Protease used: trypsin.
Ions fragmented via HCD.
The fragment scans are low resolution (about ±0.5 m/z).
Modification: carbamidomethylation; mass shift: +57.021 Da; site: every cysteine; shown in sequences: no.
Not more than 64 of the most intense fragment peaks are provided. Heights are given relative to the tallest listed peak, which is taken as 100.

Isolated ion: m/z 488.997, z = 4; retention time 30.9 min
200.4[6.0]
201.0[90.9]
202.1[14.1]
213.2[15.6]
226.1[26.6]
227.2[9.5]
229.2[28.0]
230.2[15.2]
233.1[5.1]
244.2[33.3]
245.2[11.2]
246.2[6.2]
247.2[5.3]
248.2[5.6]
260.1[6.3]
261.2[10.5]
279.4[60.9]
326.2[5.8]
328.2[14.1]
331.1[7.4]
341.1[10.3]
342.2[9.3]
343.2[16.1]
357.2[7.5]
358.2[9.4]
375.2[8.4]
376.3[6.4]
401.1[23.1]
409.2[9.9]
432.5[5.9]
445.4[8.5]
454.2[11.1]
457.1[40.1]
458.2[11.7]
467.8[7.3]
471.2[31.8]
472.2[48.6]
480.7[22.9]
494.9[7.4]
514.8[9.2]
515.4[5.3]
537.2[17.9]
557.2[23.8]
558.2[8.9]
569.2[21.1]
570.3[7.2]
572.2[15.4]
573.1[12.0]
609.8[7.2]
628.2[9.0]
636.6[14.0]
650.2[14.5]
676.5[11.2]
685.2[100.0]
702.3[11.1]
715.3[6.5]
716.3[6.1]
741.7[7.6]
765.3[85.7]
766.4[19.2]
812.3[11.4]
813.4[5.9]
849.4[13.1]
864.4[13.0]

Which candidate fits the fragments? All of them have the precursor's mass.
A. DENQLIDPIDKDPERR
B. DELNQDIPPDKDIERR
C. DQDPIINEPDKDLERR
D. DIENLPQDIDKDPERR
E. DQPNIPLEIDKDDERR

Option: D; peptide: DIENLPQDIDKDPERR. A count of matched b and y ions gives 12 for A, 15 for B, 11 for C, 18 for D and 6 for E.

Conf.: 0.99
Fragment annotation:
201.0	a_2+
229.2	b_2+
279.4	y_4++
331.1	y_2+
358.2	b_3+
454.2	b_4-H2O+ or b_8-H2O++
457.1	y_11+++
472.2	b_4+
514.8	y_8++
557.2	y_4+
558.2	y_4+ M+1
572.2	y_9++
636.6	y_10++
685.2	y_11++
741.7	y_12++
812.3	b_14++